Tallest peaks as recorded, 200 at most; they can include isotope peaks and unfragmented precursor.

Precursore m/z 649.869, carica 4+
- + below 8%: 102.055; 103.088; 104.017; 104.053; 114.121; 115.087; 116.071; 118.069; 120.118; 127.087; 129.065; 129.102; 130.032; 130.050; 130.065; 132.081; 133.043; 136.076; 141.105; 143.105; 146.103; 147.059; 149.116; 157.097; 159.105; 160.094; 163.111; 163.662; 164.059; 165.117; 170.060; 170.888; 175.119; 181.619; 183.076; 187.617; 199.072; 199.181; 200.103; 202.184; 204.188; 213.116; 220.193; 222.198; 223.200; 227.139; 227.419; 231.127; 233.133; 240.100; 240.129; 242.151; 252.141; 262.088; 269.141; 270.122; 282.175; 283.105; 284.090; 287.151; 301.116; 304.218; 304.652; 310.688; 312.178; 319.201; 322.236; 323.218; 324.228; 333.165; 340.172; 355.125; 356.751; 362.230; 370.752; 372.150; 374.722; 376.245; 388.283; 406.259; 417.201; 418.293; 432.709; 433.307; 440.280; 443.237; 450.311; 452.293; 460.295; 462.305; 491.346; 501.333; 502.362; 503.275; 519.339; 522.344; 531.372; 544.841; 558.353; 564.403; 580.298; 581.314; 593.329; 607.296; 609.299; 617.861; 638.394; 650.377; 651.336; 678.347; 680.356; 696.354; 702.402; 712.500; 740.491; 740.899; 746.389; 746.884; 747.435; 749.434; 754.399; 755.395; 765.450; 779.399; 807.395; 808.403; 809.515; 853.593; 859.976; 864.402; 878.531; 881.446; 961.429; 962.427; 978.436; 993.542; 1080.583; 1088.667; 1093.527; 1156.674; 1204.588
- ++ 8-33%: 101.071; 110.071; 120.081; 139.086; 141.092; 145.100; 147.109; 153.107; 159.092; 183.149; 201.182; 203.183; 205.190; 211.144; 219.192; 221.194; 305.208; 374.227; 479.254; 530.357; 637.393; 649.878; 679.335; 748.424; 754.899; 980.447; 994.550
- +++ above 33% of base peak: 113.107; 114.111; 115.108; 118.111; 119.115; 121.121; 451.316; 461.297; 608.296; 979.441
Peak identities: 101.071 [imm. Q] | 102.055 [imm. E] | 113.107 [tag reporter] | 114.111 [tag reporter] | 114.121 [tag reporter] | 115.108 [tag reporter] | 118.111 [tag reporter] | 119.115 [tag reporter] | 120.118 [tag reporter] | 121.121 [tag reporter] | 159.092 [imm. W] | 160.094 [imm. W isotope] | 305.208 [intact tag] | 310.688 [y2-NH3^2+] | 319.201 [y2^2+] | 324.228 [int. PLI] | 372.150 [int. AQGD] | 433.307 [y1-H2O] | 451.316 [y1] | 479.254 [b1] | 544.841 [y6^2+] | 580.298 [a2] | 608.296 [b2] | 609.299 [b2 isotope] | 637.393 [y2] | 638.394 [y2 isotope] | 679.335 [b3] | 702.402 [int. GDPK(itraq8)] | 740.491 [int. PK(itraq8)PL] | 746.389 [b8-NH3^2+] | 746.884 [b8-NH3^2+ isotope] | 747.435 [y3-H2O] | 748.424 [y3-NH3] | 749.434 [y3-NH3 isotope] | 754.899 [b8^2+] | 755.395 [b8^2+ isotope] | 765.450 [y3] | 779.399 [a4] | 807.395 [b4] | 808.403 [b4 isotope] | 809.515 [y8^2+] | 859.976 [b10^2+] | 878.531 [y4] | 961.429 [b6-H2O] | 979.441 [b6] | 980.447 [b6 isotope] | 1088.667 [y6]
Assignment: (itraq8)-C(pam)EAQGDPK(itraq8)PLIQWK(itraq8) (90%)
Mods: an iTRAQ 8-plex tag on the N-terminus, propionamide on C1, an iTRAQ 8-plex tag on K8 and an iTRAQ 8-plex tag on K14
Share of listed intensity explained: 54%
Source protein: Inactive tyrosine-protein kinase 7 (PTK7, A0A452FAW0)
Order taken from the database: G5-D6, P7-K8, P9-L10

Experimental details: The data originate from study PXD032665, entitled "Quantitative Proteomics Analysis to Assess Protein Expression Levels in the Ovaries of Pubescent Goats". The origin of the sample is Capra hircus. Conditions of this sample: strain: Anhui white goat; material: ovary; itraq mix: prepubertal and pubertal ovaries. Protease for the digest: trypsin. Tandem mass spectra were obtained on Q Exactive HF.